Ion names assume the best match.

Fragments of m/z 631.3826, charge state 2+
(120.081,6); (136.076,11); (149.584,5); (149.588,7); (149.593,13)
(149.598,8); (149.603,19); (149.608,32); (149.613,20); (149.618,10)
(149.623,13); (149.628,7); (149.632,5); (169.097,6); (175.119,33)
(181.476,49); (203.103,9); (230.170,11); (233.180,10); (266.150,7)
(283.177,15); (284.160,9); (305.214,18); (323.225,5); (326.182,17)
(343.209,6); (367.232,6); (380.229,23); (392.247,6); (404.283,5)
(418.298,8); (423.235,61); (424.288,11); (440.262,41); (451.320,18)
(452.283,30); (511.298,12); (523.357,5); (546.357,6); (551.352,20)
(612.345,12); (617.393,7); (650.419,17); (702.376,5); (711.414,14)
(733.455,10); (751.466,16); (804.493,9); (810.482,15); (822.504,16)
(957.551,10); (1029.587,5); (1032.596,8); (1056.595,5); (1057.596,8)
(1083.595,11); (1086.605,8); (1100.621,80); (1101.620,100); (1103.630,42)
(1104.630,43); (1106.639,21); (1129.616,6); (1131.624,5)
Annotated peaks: 175.119 y1 +R, 343.209 y3 +PA, 440.262 y4 +P, 511.298 y5 +A, 612.345 y6 +T, 711.414 y7 +V, 810.482 y8 +V, 452.283 b1 +[TMTpro]-F, 551.352 b2 +V, 650.419 b3 +V, 751.466 b4 +T, 822.504 b5 +A, 326.182 y3-NH3, 423.235 y4-NH3, 733.455 b4-H2O, 804.493 b5-H2O, 424.288 a1, 523.357 a2, 266.150 int(APP), 120.081 imm F, 305.214 intact tag
Putative peptide: [TMTpro]-FVVTAPPAR
Match confidence: 0.99
Formula: C53[13C]7H97N13[15N]2O14
Monoisotopic mass: 1260.7515 Da
Precursor error: -0.7 ppm
Explained intensity: 35%
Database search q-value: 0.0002
Neutral mass: 1260.751 Da

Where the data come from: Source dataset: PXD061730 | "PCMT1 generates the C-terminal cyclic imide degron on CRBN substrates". Organisms in this study: Homo sapiens and Mus musculus. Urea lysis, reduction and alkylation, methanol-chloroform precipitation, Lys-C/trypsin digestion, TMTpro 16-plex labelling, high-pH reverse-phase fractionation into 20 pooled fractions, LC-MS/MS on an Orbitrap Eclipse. Sample conditions: run type: fraction series; material: hippocampus; tmt channels: wild type and Crbn knockout mice (4 each); fraction: 4. For digestion, trypsin was used. How were the spectra acquired? On Orbitrap Eclipse, using HCD.